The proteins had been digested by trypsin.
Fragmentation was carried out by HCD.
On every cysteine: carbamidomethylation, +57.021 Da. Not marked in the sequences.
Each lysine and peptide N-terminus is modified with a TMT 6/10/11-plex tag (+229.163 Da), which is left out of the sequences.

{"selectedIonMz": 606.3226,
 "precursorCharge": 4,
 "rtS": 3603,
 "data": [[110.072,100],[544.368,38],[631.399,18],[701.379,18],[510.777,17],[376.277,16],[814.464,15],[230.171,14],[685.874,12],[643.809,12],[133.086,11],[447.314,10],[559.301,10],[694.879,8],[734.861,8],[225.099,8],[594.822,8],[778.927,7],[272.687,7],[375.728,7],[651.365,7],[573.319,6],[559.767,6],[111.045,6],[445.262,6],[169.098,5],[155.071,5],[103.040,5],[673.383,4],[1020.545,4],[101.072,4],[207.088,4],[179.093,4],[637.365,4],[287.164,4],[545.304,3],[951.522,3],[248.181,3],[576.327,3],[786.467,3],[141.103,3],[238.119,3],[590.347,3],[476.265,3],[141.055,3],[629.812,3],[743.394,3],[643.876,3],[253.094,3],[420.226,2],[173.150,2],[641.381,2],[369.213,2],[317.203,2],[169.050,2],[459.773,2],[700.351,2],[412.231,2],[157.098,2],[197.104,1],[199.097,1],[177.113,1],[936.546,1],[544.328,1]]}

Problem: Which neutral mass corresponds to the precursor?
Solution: 2421.261 Da, i.e. (m/z − 1.00728) × 4.

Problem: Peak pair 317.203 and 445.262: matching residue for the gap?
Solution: Peak-to-peak difference 128.059; matches glutamine (Q), residue mass 128.059.

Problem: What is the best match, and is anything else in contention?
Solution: SQQQLHS[+79.9663]PALSPAHSPAK (confidence 0.99)

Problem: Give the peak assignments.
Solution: Imm-Q at 101.072, Imm-H at 110.072, internal-PA-28 at 141.103, internal-PA at 169.098, internal-HS-28 at 197.104, internal-HS-18 at 207.088, internal-HS at 225.099, tag ion at 230.171, y3^2 at 272.687, b1 at 317.203, internal-PALS at 369.213, y5-18^2 at 375.728, y1 at 376.277, b2 at 445.262, y2 at 447.314, y7-18^2 at 459.773, b6^2 at 476.265, b7-98^2 at 510.777, y3 at 544.368, b8-98^2 at 559.301, b7^2 at 559.767, b3 at 573.319, b9-98^2 at 594.822, y4 at 631.399, b9^2 at 643.809, y11-18^2 at 643.876, b10-98^2 at 651.365, a4 at 673.383, b11-98^2 at 694.879, b10^2 at 700.351, b4 at 701.379, b11-18^2 at 734.861, b13-98^2 at 778.927, a5 at 786.467, b5 at 814.464, y7 at 936.546, b6 at 951.522, b7-98 at 1020.545

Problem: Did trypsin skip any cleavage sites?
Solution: No missed sites.